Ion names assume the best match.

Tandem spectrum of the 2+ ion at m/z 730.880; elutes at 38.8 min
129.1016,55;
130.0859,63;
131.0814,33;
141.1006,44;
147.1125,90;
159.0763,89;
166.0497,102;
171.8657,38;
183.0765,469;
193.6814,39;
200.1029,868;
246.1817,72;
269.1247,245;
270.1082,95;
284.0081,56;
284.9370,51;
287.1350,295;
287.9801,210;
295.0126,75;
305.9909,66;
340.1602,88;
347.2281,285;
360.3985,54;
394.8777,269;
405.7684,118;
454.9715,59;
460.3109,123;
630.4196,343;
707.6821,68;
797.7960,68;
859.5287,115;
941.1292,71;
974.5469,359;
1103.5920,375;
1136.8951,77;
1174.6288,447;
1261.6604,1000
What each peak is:
y1 +K	147.1125
y2 +V	246.1817
y3 +T	347.2281
y4 +L	460.3109
y6 +GL	630.4196
y8 +QT	859.5287
y9 +D	974.5469
y10 +E	1103.5920
y11 +A	1174.6288
y12 +S	1261.6604
b2 +AQ	200.1029
b3 +S	287.1350
y1-H2O	129.1016
y1-NH3	130.0859
b2-NH3	183.0765
b3-H2O	269.1247
b3-NH3	270.1082
b4-H2O	340.1602
internal SA-CO	131.0814
internal SA	159.0763
Leading candidate: AQSAEDQTGLLTVK - very high
Elemental formula: C61H105N17O24; Share of listed intensity explained: 79%; Cleavages seen: 10 of 13; From protein: Zinc finger protein with KRAB and SCAN domains 4 (ZKSCAN4, Q969J2); Taxon: Homo sapiens

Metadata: The sample derives from Homo sapiens. Fragmentation technique: HCD.